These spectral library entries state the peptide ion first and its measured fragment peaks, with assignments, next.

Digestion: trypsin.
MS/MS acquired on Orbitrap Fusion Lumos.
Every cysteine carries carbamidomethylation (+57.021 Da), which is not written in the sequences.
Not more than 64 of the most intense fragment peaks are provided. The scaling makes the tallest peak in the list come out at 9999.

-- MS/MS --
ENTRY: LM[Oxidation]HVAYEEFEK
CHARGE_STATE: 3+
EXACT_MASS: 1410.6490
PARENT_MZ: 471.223
102.0547|2286 imm(E)
110.0710|2453 imm(H)
120.0805|3213 imm(F)
129.1018|2658 y1-H2O
130.0856|2077 y1-NH3
136.0755|9999 imm(Y)
147.1128|3288 y1
147.4984|426
157.1332|2224
173.1279|1349
175.0234|449
175.1186|627
180.1003|800
185.1285|517
197.1291|545 b2-CH4SO
200.1405|530
206.0398|520
207.1118|601
209.1398|1169
213.8683|499
221.1034|768
231.1122|1068
238.6520|661
240.1347|768
249.1245|1277 internal EF-CO
258.1442|2834 y2-H2O
265.1189|861 internal YE-CO
270.6504|3086
272.1700|1159
276.1550|1587 y2
277.1173|1343 internal EF
285.1009|746 internal M[Oxidation]H
290.1585|783
293.1129|971 internal YE
320.1722|607
334.1864|1870 b3-CH4SO
384.1693|786 internal M[Oxidation]HV
388.1476|607 internal EEF-H2O
398.1844|5312 b3
406.1606|775 internal EEF
412.1649|636
422.1545|892 internal YEE
423.2249|4130 y3
455.2071|680 internal M[Oxidation]HVA
469.2626|818
483.2004|918
497.2543|3901 b4
504.2954|615 b5-CH4SO
513.3118|686
534.2584|1739 y4-H2O
540.2984|621 a5
552.2665|3215 y4
568.2896|4489 b5
571.3202|1680
618.2717|663
628.3452|1163
663.2953|1953 y5-H2O
681.3051|4819 y5
756.4002|2546
844.3657|3664 y6
915.4067|1127 y7
1010.6033|604
1014.4623|842 y8
1054.4171|587
Confidence: very strong, 99%

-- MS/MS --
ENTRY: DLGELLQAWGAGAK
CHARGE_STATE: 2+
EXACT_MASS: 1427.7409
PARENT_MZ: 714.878
108.9669|432
141.1960|515
147.1120|679 y1
176.6060|636
178.1899|1832
187.0712|1919 internal GE
201.1232|9999 a2
229.1187|4226 b2
265.7277|668
275.1711|1852 y3
286.1412|2934 b3
300.1555|3615 internal LGE
346.2076|1106 y4
387.1888|1704 a4
403.2282|4262 y5
413.2415|964 internal LGEL
415.1794|3003 b4
426.1795|798
511.2456|743
515.1606|781
528.2686|1091 b5
589.3091|4040 y6
660.3467|5546 y7
770.3989|1440
771.3784|3117 y8-NH3
788.4023|6493 y8
901.4903|8085 y9
1014.5729|5419 y10
1139.5372|821
1200.6385|3269 y12
Confidence: very strong, 99%

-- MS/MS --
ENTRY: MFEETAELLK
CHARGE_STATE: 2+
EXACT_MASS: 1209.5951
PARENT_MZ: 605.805
100.8897|276
101.0711|326
104.0528|2663 imm(M)
110.0714|566
112.2885|371
120.0807|4467 imm(F)
122.1154|340
125.8283|359
129.1018|980 y1-H2O
130.0856|913 y1-NH3
136.0750|845
141.5182|421
147.1124|2358 y1
181.0609|497
183.8417|495
189.8960|495
198.0872|623
198.5837|455
206.0994|2934
208.4611|540
226.0836|736
241.0826|780
244.0932|792
246.1806|1009
249.1219|751 internal FE-CO
251.1204|9999 a2
260.1961|997 y2
277.1172|1280 internal FE
279.1161|1321 b2
340.1521|659
369.5283|500
373.2808|1276 y3
375.2251|555
413.1664|549
545.2665|692
551.3300|926
573.3584|815 y5
597.2976|727 parent-NH3 2+
650.3503|1348
673.3066|705
674.4051|1329 y6
730.3785|763
797.4098|682
803.4534|2815 y7
854.4377|1778
932.4904|7031 y8
967.5206|707
1079.5525|1687 y9
1080.5852|1019
Confidence: very strong, 99%

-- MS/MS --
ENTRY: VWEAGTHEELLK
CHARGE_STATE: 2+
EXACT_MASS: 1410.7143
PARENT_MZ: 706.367
110.0704|323 imm(H)
120.0807|646
127.0864|3145
129.1021|1117 y1-H2O
130.0643|439
130.0859|677 y1-NH3
132.0807|502
147.1126|1813 y1
157.0968|1072
159.0914|1039 imm(W)
185.0918|1047
187.0865|1434
216.1012|306
258.1597|3233 a2
260.1963|3163 y2
286.1548|3311 b2
288.1337|261
299.1012|243
314.1479|814
316.1262|514
332.1602|579
360.1541|1732
375.2233|2337
415.1961|841 b3
429.1738|493
445.2447|233
447.1865|9999
496.2175|346
502.3246|252 y4
509.2332|260 internal HEEL
522.2917|1112
532.2755|2855
542.2612|1022
554.2224|231
560.2697|3446
607.2451|301
619.3452|905
625.2578|622
631.3652|471 y5
667.3027|438
688.3649|2604
690.3196|225
736.2908|292
738.3373|760
754.2988|828
768.4193|620 y6
769.4349|241
780.3900|315
781.3802|228
849.3748|410
851.4303|850
867.3860|996
869.4671|561 y7
926.4941|1931 y8
979.5253|295 y9-H2O
980.4751|640
997.5267|4241 y9
1039.4401|533 b9
1108.5549|1342
1108.5717|517 y10-H2O
1126.5701|4115 y10
1128.5852|520
1295.6300|830 y11-NH3
1312.6478|996 y11
Confidence: very strong, 99%

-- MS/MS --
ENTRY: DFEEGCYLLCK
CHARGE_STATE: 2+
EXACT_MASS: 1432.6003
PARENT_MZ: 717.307
102.0548|350 imm(E)
120.0806|1236 imm(F)
129.1021|285 y1-H2O
130.0860|366 y1-NH3
131.1177|137
133.0427|285 imm(C(cam))
136.0752|267 imm(Y)
147.1126|711 y1
175.0865|587
190.0856|191
217.0970|408
218.0589|301 internal GC
231.0967|262 internal EE-CO
235.1072|9999 a2
241.0815|548 internal EE-H2O
245.0930|264 b2-H2O
249.1230|228 internal FE-CO
259.0914|599 internal EE
263.1022|2778 b2
274.1219|504 internal LC
277.1176|377 internal FE
277.1544|275 internal YL
289.1323|396 y2-H2O
290.1138|659 y2-NH3
307.1425|4143 y2
315.1296|291
324.1000|210 internal CY
329.0899|408 internal EGC-H2O
347.1006|302 internal EGC
355.1955|135
367.1218|157
374.1323|189 b3-H2O
381.1213|767 internal GCY
387.2048|194 internal LLC
392.1441|753 b3
420.2267|2585 y3
430.1411|152
437.1845|395 internal CYL
458.1328|388
464.1576|169
466.2114|230
492.1541|363
494.2064|597 internal GCYL
510.1636|223 internal EGCY
530.1884|353
533.3107|1445 y4
578.2236|143
579.3009|139
593.1987|149
595.2482|221
605.2408|293
607.2906|235
621.1971|359
623.2495|349
639.2087|131
696.3730|1202 y5
734.2825|254
752.2920|159
856.4075|640 y6
913.4246|2915 y7
1024.4589|432 y8-H2O
1042.4651|2033 y8
1153.4960|412 y9-H2O
1171.5063|1373 y9
Confidence: very strong, 99%